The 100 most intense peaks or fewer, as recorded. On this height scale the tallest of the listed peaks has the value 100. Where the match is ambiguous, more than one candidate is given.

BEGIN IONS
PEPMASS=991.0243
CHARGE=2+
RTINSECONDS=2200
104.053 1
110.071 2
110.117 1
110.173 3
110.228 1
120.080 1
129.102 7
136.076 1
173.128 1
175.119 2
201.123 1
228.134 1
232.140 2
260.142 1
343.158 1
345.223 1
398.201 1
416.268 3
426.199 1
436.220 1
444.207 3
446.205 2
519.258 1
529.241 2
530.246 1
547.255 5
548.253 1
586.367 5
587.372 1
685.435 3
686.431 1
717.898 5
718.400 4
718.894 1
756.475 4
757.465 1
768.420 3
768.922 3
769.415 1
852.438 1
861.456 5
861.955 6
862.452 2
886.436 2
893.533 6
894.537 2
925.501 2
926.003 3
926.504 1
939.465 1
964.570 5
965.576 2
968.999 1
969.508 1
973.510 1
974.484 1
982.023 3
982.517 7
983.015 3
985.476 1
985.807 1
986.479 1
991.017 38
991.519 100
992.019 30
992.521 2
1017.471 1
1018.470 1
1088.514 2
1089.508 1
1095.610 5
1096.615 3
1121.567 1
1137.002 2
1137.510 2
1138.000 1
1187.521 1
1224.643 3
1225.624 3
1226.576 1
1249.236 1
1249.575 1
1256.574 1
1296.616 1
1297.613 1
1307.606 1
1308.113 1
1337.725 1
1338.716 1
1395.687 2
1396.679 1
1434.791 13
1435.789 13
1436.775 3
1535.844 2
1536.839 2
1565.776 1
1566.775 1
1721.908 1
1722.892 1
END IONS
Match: MKGETPLEMAHAVGIALGR
Reliability: near certain, 99%
Modifications: none; Chemical formula: C85H145N25O25S2; Mass error: +2.8 ppm; Share of listed intensity explained: 51%; Bond coverage: 16 of 18; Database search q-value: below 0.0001; Organism: Akkermansia muciniphila; Precursor neutral mass: 1980.034 Da; Residues whose order the peaks leave open: G3-E4, G14-I15
Marked peaks:
mz,ion
104.053,M immonium
110.071,H immonium
175.119,y1+
228.134,int(AVG)
232.140,y2+
260.142,b2+
345.223,y3+
416.268,y4+
446.205,b4+
519.258,a5+
529.241,b5-H2O+
530.246,b5-H2O+ 13C
547.255,b5+
548.253,b5+ 13C
586.367,y6+
587.372,y6+ 13C
685.435,y7+
717.898,y14++
718.400,y14++ 13C
756.475,y8+
768.420,y15++
768.922,y15++ 13C
852.438,y17-H2O++
861.456,y17++
861.955,y17++ 13C
862.452,y17++ 13C2
886.436,b8+
893.533,y9+
894.537,y9+ 13C
925.501,y18++
926.003,y18++ 13C
926.504,y18++ 13C2
964.570,y10+
965.576,y10+ 13C
982.023,prec-H2O++
982.517,prec-NH3++
983.015,prec-NH3++ 13C
991.017,prec++
1017.471,b9+
1018.470,b9+ 13C
1088.514,b10+
1089.508,b10+ 13C
1095.610,y11+
1096.615,y11+ 13C
1224.643,y12+
1296.616,b12+
1297.613,b12+ 13C
1337.725,y13+
1395.687,b13+
1396.679,b13+ 13C
1434.791,y14+
1435.789,y14+ 13C
1535.844,y15+
1536.839,y15+ 13C
1565.776,b15+
1566.775,b15+ 13C
1721.908,y17+

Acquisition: Biological source: Akkermansia muciniphila ATCC BAA-835. Recorded for this sample: strain: MucT (ATCC BAA-835); material: cells; medium: basal medium; treatment: vehicle control; time: 21 h. Proteins were proteolysed with trypsin. Acquisition details: instrument Orbitrap Exploris 480, fragmentation HCD.